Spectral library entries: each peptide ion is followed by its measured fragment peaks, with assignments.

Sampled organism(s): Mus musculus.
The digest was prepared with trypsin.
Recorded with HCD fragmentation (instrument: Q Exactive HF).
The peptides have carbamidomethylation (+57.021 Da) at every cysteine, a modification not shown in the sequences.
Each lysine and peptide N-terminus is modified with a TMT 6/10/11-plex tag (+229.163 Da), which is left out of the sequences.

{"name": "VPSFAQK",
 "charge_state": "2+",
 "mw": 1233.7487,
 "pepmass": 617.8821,
 "ions": {"120.081": [5, "immonium F"], "157.097": [3, "PS-CO internal"], "167.082": [2, "PS-H2O internal"], "173.150": 4, "175.157": 2, "176.160": 3, "176.166": 1, "185.092": [3, "PS internal"], "186.153": 4, "188.160": 4, "229.167": 2, "229.187": 2, "230.170": [100, "whole tag"], "230.176": 10, "235.108": [1, "SF internal"], "248.181": 3, "301.243": [32, "a1+"], "301.425": 2, "314.150": [3, "PSF-H2O internal"], "329.238": [21, "b1+"], "332.160": [4, "PSF internal"], "375.202": 2, "376.275": [12, "y1+"], "403.198": [3, "PSFA internal"], "420.225": 2, "487.307": [2, "y2-NH3+"], "504.334": [8, "y2+"], "513.323": [1, "b3+"], "531.256": [2, "PSFAQ internal"], "575.372": [9, "y3+"], "632.396": [1, "a4+"], "660.393": [2, "b4+"], "722.440": [4, "y4+"], "748.399": 1, "749.401": 2, "751.409": 2, "809.473": [4, "y5+"], "906.525": [23, "y6+"], "1076.634": 1, "1077.629": 2, "1079.645": 1, "1080.641": 2}}
Certainty: 99%

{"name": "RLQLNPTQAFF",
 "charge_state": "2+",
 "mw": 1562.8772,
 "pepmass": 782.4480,
 "ions": {"120.081": [100, "immonium F"], "155.081": 4, "166.086": [14, "y1+"], "171.113": [8, "PT-CO internal"], "172.108": [4, "QA-CO internal"], "173.150": 3, "181.097": [8, "PT-H2O internal"], "191.118": [16, "AF-CO internal"], "199.108": [7, "PT internal"], "200.103": [5, "QA internal"], "216.134": 4, "219.113": [6, "AF internal"], "230.170": [22, "whole tag"], "248.181": 9, "301.421": 6, "301.432": 4, "309.156": [8, "PTQ-H2O internal"], "313.155": [12, "y2+"], "327.166": [12, "PTQ internal"], "344.248": 6, "356.755": 8, "369.244": 6, "376.276": 5, "386.271": [10, "b1+"], "398.203": [5, "PTQA internal"], "413.777": 10, "419.261": [5, "b5-NH3++"], "427.774": [27, "b5++"], "454.334": 4, "476.301": [14, "b6++"], "482.329": [7, "b2-NH3+"], "499.355": [5, "b2+"], "504.812": 4, "512.827": 10, "517.819": [16, "b7-H2O++"], "526.332": 4, "526.824": [10, "b7++"], "535.338": 6, "567.850": 4, "576.856": 8, "581.849": [10, "b8-H2O++"], "590.854": [18, "b8++"], "610.388": [24, "b3-NH3+"], "626.372": [3, "b9++"], "627.414": [7, "b3+"], "697.372": 6, "712.503": [10, "a4+"], "723.471": [13, "b4-NH3+"], "724.978": 3, "739.898": 8, "740.497": [8, "b4+"], "792.491": 4, "809.520": 6, "826.546": [12, "a5+"], "837.515": [29, "b5-NH3+"], "854.542": [44, "b5+"], "1008.615": 5, "1024.648": [13, "a7+"], "1034.632": [9, "b7-H2O+"], "1052.641": [8, "b7+"], "1069.669": 4, "1152.703": [8, "a8+"], "1180.704": [6, "b8+"], "1223.744": 17}}
Certainty: 99%